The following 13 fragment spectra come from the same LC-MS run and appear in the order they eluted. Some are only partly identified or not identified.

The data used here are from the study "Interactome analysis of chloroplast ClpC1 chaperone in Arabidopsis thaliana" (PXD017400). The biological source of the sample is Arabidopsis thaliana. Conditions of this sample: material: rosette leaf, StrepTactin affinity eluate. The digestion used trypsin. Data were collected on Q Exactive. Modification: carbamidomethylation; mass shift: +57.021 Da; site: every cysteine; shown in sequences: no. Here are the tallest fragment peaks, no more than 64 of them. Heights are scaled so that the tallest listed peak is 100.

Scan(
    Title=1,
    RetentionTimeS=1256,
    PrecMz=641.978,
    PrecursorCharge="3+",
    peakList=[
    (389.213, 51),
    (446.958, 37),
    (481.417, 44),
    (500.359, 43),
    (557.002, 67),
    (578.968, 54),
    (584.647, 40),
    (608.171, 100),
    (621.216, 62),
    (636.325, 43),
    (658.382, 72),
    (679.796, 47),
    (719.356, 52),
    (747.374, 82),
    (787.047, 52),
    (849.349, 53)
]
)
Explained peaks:
- y(3) +QNK, 389.213
- y(6) +MNI, 747.374
- b(6), 658.382
Top candidate: LSTKEVDEQM[+15.9949]MNIQNK - toss-up
Precursor neutral mass: 1922.912 Da

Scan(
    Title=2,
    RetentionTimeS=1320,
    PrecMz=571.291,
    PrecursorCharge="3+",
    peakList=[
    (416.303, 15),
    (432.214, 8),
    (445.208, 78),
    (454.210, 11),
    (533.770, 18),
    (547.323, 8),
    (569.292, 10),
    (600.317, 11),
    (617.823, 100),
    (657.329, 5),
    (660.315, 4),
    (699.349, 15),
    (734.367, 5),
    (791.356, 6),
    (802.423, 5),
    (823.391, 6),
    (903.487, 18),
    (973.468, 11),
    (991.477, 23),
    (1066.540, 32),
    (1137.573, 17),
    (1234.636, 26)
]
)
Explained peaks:
- y(7), 802.423
- y(8) +T, 903.487
- y(9) +Y, 1066.540
- y(9)++, 533.770
- y(10) +A, 1137.573
- y(10)++, 569.292
- y(11) +P, 1234.636
- y(11)++, 617.823
- y(12)++ +Y, 699.349
- b(8)-H2O, 791.356
Top candidate: GGVTYPAYTDDKTVPK - very likely
Precursor neutral mass: 1710.851 Da

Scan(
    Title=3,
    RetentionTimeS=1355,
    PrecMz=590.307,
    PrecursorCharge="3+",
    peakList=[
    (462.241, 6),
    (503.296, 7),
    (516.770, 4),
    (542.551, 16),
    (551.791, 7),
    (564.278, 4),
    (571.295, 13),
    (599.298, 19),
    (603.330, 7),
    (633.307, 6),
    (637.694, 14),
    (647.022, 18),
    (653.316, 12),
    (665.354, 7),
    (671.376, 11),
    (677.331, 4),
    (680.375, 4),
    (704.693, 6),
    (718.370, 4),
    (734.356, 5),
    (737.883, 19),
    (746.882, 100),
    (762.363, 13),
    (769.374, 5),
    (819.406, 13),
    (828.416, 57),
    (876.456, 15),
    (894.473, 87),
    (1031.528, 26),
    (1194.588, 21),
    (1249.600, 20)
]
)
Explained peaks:
- y(8), 894.473
- y(9) +H, 1031.528
- y(10) +Y, 1194.588
- y(12)++ +LQ, 718.370
- y(13)++ +G, 746.882
- y(14)++ +Y, 828.416
- y(8)-H2O, 876.456
- y(11)-NH3++, 653.316
- y(13)-H2O++, 737.883
- y(14)-H2O++, 819.406
- internal PEVTH, 564.278
Top candidate: IYGLQYHPEVTHSPK - very likely
Precursor neutral mass: 1767.899 Da

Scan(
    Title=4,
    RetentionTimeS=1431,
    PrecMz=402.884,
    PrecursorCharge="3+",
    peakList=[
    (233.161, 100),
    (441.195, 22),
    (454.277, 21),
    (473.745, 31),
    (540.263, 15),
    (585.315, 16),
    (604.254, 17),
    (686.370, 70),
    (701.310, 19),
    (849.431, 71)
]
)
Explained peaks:
- y(4), 454.277
- y(5) +M, 585.315
- y(6) +T, 686.370
- y(7) +Y, 849.431
- y(8)++ +P, 473.745
- a(2), 233.161
- internal TMHA, 441.195
- internal PYTMHA, 701.310
Top candidate: FIPYTMHAVK - near certain
Precursor neutral mass: 1205.630 Da

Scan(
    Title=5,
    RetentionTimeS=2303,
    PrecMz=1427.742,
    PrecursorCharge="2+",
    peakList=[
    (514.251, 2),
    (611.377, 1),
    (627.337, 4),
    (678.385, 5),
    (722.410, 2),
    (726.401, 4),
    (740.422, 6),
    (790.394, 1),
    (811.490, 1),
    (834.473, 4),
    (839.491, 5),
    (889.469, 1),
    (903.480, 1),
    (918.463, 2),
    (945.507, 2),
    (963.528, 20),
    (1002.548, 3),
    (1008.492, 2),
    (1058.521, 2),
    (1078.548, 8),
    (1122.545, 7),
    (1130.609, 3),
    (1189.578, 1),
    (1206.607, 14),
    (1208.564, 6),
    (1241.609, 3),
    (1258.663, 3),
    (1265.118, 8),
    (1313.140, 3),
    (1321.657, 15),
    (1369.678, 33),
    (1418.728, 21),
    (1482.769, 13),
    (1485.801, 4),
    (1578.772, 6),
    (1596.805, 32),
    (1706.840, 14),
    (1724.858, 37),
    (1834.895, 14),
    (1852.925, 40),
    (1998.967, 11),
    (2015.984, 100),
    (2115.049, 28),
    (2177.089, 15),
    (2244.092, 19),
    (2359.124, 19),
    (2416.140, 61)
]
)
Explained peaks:
- y(6), 678.385
- y(7) +R, 834.473
- y(8) +E, 963.528
- y(9) +D, 1078.548
- y(10) +Q, 1206.607
- y(11) +Y, 1369.678
- y(12) +I, 1482.769
- y(13) +N, 1596.805
- y(14) +Q, 1724.858
- y(15) +Q, 1852.925
- y(16) +Y, 2015.984
- y(16)++, 1008.492
- y(17) +V, 2115.049
- y(18) +E, 2244.092
- y(18)++, 1122.545
- y(19) +D, 2359.124
- y(20) +G, 2416.140
- y(20)++, 1208.564
- y(21)++ +L, 1265.118
- y(22)++ +L, 1321.657
- b(6), 611.377
- b(7) +E, 740.422
- b(8) +V, 839.491
- b(9) +Y, 1002.548
- b(10) +Q, 1130.609
- b(11) +Q, 1258.663
- b(13) +NI, 1485.801
- b(18), 2177.089
- y(8)-H2O, 945.507
- y(10)-NH3, 1189.578
- y(13)-H2O, 1578.772
- y(13)-NH3++, 790.394
- y(14)-H2O, 1706.840
- y(15)-H2O, 1834.895
- y(15)-NH3++, 918.463
- y(16)-NH3, 1998.967
- y(22)-NH3++, 1313.140
- b(7)-H2O, 722.410
- a(8), 811.490
- precursor-H2O++, 1418.728
Top candidate: LVLLGDEVYQQNIYQDERPFISSK - near certain
Precursor neutral mass: 2853.469 Da

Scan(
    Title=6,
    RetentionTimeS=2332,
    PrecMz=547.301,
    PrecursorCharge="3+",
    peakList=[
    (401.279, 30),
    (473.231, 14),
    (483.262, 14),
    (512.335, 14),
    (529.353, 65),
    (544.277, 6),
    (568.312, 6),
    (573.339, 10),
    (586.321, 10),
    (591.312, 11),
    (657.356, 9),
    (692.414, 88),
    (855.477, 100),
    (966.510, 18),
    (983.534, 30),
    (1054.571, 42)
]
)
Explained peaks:
- y(4), 529.353
- y(5) +Y, 692.414
- y(6) +Y, 855.477
- y(7) +Q, 983.534
- y(8) +A, 1054.571
- b(5), 473.231
- b(6) +I, 586.321
- b(7) +A, 657.356
- y(7)-NH3, 966.510
- b(6)-H2O, 568.312
Top candidate: GSSQIIAQYYQLIR - very likely
Precursor neutral mass: 1638.881 Da

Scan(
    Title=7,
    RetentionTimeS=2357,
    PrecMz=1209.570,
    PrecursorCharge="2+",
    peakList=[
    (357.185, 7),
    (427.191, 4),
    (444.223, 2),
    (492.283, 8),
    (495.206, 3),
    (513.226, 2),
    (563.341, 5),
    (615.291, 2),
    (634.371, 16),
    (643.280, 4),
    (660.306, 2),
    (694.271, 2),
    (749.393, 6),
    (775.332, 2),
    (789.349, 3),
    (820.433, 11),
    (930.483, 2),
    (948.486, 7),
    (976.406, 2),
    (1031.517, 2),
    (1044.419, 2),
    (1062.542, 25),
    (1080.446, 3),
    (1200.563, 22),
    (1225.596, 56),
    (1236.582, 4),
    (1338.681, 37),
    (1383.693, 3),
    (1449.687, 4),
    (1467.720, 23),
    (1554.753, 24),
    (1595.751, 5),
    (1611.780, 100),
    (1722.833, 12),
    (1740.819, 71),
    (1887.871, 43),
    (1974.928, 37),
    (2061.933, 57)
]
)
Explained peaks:
- y(6), 634.371
- y(7) +D, 749.393
- y(8) +A, 820.433
- y(9) +Q, 948.486
- y(10) +N, 1062.542
- y(11) +Y, 1225.596
- y(12) +I, 1338.681
- y(13) +E, 1467.720
- y(14) +S, 1554.753
- y(15) +G, 1611.780
- y(16) +E, 1740.819
- y(17) +F, 1887.871
- y(18) +S, 1974.928
- y(19) +S, 2061.933
- b(10), 1080.446
- y(9)-H2O, 930.483
- y(16)-H2O, 1722.833
- b(5)-H2O, 513.226
- b(6)-H2O, 660.306
- b(7)-H2O, 789.349
- precursor-H2O++, 1200.563
Top candidate: QDISSFEGSEIYNQADAAGFIR - near certain
Precursor neutral mass: 2417.125 Da

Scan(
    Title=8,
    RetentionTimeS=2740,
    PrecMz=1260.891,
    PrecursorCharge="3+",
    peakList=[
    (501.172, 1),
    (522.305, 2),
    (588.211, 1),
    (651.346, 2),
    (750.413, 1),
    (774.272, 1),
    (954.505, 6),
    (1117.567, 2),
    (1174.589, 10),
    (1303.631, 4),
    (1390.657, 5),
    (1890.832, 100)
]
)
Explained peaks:
- b(17), 1890.832
Top candidate: [-17.0265]-QVEEEAQGPKM[+15.9949]LSTMTMDTESGVVSSENDTSAHAGK - long shot or [-17.0265]-QVEEEAQGPKMLSTM[+15.9949]TMDTESGVVSSENDTSAHAGK - long shot or [-17.0265]-QVEEEAQGPKMLSTMTM[+15.9949]DTESGVVSSENDTSAHAGK - long shot
The fragments leave the site open.
Precursor neutral mass: 3779.651 Da

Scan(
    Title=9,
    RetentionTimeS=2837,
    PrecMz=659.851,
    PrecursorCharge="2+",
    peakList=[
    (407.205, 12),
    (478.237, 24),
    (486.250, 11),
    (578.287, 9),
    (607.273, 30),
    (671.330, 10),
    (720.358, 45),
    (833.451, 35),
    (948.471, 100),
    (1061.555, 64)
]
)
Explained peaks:
- y(4), 478.237
- y(5) +E, 607.273
- y(6) +L, 720.358
- y(7) +L, 833.451
- y(8) +D, 948.471
- y(9) +L, 1061.555
- b(5), 486.250
Top candidate: SGLLDLLEAEMK - likely or SGILDLLEAEMK - long shot
I/L variants: identical fragment masses.
Precursor neutral mass: 1317.687 Da

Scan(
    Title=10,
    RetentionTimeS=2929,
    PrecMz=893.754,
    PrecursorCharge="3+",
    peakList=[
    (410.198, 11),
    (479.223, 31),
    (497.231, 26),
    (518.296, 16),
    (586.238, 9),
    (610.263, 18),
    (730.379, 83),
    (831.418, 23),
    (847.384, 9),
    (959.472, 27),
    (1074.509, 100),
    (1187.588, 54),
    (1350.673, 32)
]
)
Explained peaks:
- y(4), 518.296
- y(6) +PD, 730.379
- y(7) +T, 831.418
- y(8) +Q, 959.472
- y(9) +D, 1074.509
- y(10) +I, 1187.588
- y(11) +Y, 1350.673
- b(4), 410.198
- b(5) +S, 497.231
- b(5)-H2O, 479.223
- b(6)-H2O, 610.263
Top candidate: [-17.0265]-QAVQSMVQQAM[+15.9949]QYIDQTPDIETR - very likely
Precursor neutral mass: 2678.240 Da

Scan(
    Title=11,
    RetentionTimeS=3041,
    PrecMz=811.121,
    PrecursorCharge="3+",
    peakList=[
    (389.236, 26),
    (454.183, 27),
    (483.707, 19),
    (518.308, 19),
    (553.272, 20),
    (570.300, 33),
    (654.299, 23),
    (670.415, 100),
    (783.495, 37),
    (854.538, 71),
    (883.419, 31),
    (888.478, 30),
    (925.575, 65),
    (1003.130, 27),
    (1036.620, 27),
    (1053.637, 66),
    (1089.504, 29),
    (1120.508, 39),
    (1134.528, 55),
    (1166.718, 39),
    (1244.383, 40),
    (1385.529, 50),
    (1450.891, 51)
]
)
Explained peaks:
- y(3) +LEK, 389.236
- y(6) +PAI, 670.415
- y(7) +L, 783.495
- y(8) +A, 854.538
- y(9) +A, 925.575
- y(10) +Q, 1053.637
- y(11) +I, 1166.718
- b(8), 883.419
Top candidate: QNLDVTPDPATIIQAALPAILEK - very likely
Precursor neutral mass: 2430.341 Da

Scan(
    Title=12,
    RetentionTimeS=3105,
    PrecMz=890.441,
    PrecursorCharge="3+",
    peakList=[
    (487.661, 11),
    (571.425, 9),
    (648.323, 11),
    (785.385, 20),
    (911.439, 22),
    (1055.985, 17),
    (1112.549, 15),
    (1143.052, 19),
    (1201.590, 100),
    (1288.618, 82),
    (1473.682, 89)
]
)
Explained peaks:
- y(6), 648.323
- y(7) +H, 785.385
- y(11), 1201.590
- y(12) +S, 1288.618
- y(14) +NA, 1473.682
Top candidate: SSLVSDFLSFLNASPTAFHAVDESK - toss-up
Precursor neutral mass: 2668.301 Da

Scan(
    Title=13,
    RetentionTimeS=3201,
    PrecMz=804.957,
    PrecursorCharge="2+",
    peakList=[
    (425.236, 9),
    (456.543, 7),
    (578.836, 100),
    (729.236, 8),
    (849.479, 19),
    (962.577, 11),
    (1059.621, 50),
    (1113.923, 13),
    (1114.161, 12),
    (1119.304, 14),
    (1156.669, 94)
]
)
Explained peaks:
- y(7), 849.479
- y(8) +L, 962.577
- y(9) +P, 1059.621
- y(10) +P, 1156.669
- y(10)++, 578.836
Top candidate: [-17.0265]-QLDLPPLYVADLIR - very likely
Precursor neutral mass: 1607.899 Da